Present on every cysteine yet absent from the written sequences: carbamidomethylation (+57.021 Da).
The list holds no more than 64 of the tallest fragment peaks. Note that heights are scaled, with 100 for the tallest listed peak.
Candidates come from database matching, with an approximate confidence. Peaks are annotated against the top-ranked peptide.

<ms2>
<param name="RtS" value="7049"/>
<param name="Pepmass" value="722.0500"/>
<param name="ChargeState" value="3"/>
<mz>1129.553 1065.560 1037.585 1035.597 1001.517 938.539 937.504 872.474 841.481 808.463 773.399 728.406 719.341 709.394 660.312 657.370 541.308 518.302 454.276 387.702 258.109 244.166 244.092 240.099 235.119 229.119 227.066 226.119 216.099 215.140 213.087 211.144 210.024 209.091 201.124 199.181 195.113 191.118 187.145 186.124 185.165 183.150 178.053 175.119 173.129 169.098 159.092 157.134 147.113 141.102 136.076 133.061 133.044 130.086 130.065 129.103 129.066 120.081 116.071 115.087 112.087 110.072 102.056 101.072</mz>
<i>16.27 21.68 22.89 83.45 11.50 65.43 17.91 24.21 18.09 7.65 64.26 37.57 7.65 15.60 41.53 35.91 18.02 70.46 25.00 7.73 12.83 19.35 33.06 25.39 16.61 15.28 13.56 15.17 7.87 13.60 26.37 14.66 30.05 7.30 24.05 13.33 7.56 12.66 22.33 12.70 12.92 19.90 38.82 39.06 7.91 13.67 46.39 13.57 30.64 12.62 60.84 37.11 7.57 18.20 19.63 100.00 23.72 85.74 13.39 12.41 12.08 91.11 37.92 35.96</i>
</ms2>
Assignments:
m/z 175.119: y1+
m/z 657.370: y7+
m/z 728.406: y8+
m/z 841.481: y9+
m/z 938.539: y10+
m/z 1035.597: y11+
m/z 518.302: y11++
m/z 660.312: b6+
m/z 773.399: b7+
m/z 872.474: b8+
m/z 1001.517: b9+
m/z 1129.553: b10+
m/z 808.463: b8-CH4SO+
m/z 244.092: int. DAG
m/z 101.072: imm(Q)
m/z 102.056: imm(E)
m/z 112.087: imm(R-NH3)
Hits:
- M(ox)RDAGLLVEQPPLAGVAASPR, probability 90%
Calculated mass: 2163.1470 Da
Mass error: -8.7 ppm
Bonds covered: 10 of 20
Protein: Nuclear factor of activated T-cells, cytoplasmic 2 (NFATC2, Q13469)
Protein positions: 130-150
Species: Homo sapiens
Precursor neutral mass: 2163.128 Da

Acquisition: The sample comes from Homo sapiens. Conditions of this sample: material: peripheral blood mononuclear cells; treatment: inflammatory stimulation plus dexamethasone; extract: cytoplasmic proteins. Proteins were subjected to digestion with trypsin. Fragmentation: HCD.